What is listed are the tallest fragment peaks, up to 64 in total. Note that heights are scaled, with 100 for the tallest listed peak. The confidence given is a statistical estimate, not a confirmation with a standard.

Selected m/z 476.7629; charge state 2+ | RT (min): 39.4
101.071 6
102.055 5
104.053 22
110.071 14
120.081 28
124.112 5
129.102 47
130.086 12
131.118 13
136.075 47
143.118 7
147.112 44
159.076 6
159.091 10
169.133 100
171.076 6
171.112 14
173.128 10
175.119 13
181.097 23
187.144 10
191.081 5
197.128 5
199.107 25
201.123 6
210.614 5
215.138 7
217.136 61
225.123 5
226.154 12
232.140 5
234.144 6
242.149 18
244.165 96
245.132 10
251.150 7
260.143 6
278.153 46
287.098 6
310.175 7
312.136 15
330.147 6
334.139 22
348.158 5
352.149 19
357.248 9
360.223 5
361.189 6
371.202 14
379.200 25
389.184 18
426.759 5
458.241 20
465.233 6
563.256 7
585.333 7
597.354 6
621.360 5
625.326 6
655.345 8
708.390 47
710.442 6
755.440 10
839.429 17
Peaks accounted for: Imm-M 104.05; y1-H2O 129.10; y1-NH3 130.09; Imm-Y 136.08; y1 147.11; a2 217.14; y2-H2O 226.15; y2 244.17; b2 245.13; int STY-H2O 334.14; int STY 352.15; y3 357.25; int STYL 465.23; y5 621.36; y6 708.39; y7 839.43
Best match: LMSTYLPK, 99%
Mass error: +1.4 ppm
Cleavages seen: 6 of 7
Order not fixed by the main ion series: T4-Y5

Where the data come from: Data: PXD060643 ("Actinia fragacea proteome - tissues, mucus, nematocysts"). Biological source: Actinia fragacea. Sample conditions: material: nematocysts; extract: SDT buffer protein extract, trypsin digest. Protease used: trypsin. The experiment used Q Exactive HF as its mass spectrometer.